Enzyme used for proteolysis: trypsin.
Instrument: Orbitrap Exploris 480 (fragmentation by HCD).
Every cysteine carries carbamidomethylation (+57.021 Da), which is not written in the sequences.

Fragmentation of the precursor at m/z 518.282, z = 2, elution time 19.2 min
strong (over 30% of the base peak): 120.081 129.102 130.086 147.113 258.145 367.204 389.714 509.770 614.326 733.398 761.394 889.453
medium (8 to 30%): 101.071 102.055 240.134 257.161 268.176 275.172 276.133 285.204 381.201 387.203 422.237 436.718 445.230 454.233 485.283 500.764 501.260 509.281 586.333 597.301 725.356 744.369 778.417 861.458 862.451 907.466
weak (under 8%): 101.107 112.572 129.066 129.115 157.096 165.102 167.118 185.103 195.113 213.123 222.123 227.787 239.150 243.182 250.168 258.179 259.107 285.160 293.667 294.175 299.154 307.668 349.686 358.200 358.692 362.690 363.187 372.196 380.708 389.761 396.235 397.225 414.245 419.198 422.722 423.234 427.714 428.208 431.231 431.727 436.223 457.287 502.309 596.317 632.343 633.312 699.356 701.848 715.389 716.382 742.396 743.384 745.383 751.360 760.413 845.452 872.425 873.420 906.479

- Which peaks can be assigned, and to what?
  147.11  y1+ +K
275.17  y2+ +Q
422.24  y3+ +F
751.36  y6+ +EAE
907.47  y7+ +R
454.23  y7++
285.20  b2+ +KR
414.25  b3+ +E
485.28  b4+ +A
614.33  b5+ +E
307.67  b5++
761.39  b6+ +F
381.20  b6++
889.45  b7+ +Q
445.23  b7++
129.10  y1-H2O+
130.09  y1-NH3+
257.16  y2-H2O+
258.15  y2-NH3+
268.18  b2-NH3+
396.24  b3-H2O+
596.32  b5-H2O+
597.30  b5-NH3+
299.15  b5-NH3++
743.38  b6-H2O+
744.37  b6-NH3+
372.20  b6-H2O++
872.43  b7-NH3+
436.22  b7-H2O++
436.72  b7-NH3++
101.11  a1+
457.29  a4+
586.33  a5+
733.40  a6+
861.46  a7+
509.28  p-H2O++
509.77  p-NH3++
276.13  FQ internal
101.07  Q immonium
102.06  E immonium
120.08  F immonium
129.12  R immonium

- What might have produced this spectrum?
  {"KREAEFQK": "near certain, 99%"}

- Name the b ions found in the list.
  b2, b3, b4, b5, b6 and b7.

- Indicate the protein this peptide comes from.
  Myosin-2 (Myh2, G3UW82), residues 1173 to 1180; the same sequence is also encoded elsewhere (other genes: 4).